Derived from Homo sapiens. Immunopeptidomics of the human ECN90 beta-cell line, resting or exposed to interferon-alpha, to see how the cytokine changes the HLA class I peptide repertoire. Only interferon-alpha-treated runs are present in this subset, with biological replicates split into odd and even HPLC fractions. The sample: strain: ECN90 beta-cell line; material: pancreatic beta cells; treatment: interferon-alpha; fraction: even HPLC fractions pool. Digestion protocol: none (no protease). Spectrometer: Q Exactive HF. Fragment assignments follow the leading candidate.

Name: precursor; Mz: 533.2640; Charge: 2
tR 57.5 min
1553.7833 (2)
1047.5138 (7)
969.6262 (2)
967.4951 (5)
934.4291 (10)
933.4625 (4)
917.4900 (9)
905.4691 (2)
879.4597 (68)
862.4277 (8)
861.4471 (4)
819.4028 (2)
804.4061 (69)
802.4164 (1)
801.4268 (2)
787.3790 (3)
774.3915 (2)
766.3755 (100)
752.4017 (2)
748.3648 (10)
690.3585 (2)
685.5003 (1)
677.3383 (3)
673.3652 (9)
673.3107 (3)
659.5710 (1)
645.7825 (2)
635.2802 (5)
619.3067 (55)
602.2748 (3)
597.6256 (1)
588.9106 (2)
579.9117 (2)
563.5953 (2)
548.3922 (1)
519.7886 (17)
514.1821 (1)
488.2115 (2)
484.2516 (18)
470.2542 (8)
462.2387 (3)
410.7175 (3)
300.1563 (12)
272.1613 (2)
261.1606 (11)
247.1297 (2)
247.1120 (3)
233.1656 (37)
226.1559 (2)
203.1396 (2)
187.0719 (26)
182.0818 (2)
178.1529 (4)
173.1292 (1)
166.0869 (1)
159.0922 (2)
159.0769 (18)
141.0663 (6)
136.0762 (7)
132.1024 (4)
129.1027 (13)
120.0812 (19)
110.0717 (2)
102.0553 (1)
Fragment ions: 766.3755 (y6) | 879.4597 (y7) | 619.3067 (y5) | 233.1656 (internal-LF-CO) | 187.0719 (b2) | 120.0812 (imm. F) | 159.0769 (a2) | 300.1563 (b3) | 261.1606 (internal-LF) | 748.3648 (y6-H2O) | 934.4291 (b8) | 862.4277 (y7-NH3) | 132.1024 (y1) | 861.4471 (y7-H2O) | 602.2748 (y5-NH3) | 690.3585 (b6) | 247.1297 (y2) | 488.2115 (internal-SRED) | 819.4028 (b7) | 272.1613 (a3) | 102.0553 (imm. E)
Proposed peptide: GELFSREDL (99%)
Chemical formula: C46H72N12O17 | Precursor error: -0.4 ppm | Matched intensity: 62% | Cleavages seen: 6 of 8 | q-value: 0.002 | From protein: 3'-5' exoribonuclease HELZ2 (HELZ2, Q9BYK8) | Location: 2555-2563 | Species: Homo sapiens | Measured neutral mass: 1064.513 Da